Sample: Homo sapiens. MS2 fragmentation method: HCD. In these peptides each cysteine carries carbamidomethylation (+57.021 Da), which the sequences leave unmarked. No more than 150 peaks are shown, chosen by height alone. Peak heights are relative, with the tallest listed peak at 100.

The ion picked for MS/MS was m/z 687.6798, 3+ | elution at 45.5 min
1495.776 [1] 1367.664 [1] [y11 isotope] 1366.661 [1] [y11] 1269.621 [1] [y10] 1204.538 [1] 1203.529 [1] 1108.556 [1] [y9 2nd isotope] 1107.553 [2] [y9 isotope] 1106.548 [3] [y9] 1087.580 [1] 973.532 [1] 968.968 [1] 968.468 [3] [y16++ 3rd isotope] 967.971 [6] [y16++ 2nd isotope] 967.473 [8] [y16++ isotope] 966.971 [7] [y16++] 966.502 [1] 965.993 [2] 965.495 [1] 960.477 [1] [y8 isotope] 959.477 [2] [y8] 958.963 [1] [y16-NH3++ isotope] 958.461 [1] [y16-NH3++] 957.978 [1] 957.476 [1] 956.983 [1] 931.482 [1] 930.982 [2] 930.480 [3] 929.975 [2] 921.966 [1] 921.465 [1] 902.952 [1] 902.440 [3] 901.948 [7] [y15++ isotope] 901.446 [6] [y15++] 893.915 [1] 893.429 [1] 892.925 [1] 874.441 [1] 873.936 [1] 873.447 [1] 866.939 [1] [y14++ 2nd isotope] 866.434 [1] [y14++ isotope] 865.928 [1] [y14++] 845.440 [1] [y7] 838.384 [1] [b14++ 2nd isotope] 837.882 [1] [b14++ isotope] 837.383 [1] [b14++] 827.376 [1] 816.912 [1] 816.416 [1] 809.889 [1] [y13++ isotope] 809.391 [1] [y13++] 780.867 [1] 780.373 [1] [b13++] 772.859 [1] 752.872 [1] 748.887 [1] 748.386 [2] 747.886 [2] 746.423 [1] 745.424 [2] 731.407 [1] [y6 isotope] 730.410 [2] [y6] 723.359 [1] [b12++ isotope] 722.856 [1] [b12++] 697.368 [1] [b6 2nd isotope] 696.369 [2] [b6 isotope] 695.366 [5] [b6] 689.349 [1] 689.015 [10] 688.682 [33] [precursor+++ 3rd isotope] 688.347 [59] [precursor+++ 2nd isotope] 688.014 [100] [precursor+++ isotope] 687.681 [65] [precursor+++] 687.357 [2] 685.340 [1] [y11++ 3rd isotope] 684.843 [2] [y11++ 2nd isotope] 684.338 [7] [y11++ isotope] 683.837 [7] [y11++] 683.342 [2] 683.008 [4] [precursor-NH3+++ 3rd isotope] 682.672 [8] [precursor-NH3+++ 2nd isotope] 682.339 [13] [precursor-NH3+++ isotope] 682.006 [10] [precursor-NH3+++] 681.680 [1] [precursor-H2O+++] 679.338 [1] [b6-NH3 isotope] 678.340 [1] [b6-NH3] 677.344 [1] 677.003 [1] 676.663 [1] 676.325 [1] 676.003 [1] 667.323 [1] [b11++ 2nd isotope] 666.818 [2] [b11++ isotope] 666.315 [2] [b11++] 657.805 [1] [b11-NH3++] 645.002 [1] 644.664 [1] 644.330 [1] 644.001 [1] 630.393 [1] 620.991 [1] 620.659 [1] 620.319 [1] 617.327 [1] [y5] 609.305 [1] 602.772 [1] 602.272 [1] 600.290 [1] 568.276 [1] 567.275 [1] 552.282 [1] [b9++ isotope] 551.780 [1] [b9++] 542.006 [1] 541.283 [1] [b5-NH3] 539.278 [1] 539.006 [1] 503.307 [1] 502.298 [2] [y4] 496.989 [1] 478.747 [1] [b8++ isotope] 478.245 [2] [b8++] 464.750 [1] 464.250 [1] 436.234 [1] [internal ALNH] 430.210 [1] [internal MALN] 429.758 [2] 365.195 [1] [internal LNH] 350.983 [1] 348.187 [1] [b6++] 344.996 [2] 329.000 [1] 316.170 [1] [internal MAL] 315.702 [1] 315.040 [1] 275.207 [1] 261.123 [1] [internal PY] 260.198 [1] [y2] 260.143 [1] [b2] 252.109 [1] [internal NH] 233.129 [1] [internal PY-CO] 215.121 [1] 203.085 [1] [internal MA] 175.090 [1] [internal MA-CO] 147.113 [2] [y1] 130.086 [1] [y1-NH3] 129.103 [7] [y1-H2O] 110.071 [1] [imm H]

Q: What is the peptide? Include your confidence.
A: {"KMALNHPYFNDLDNQIK": "near certain, 99%"}

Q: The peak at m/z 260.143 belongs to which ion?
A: The peak at m/z 260.143 is assigned to b2, which represents the first 2 residues (KM), charge 1+.

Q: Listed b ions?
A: b2, b6, b8, b9, b11, b12, b13 and b14.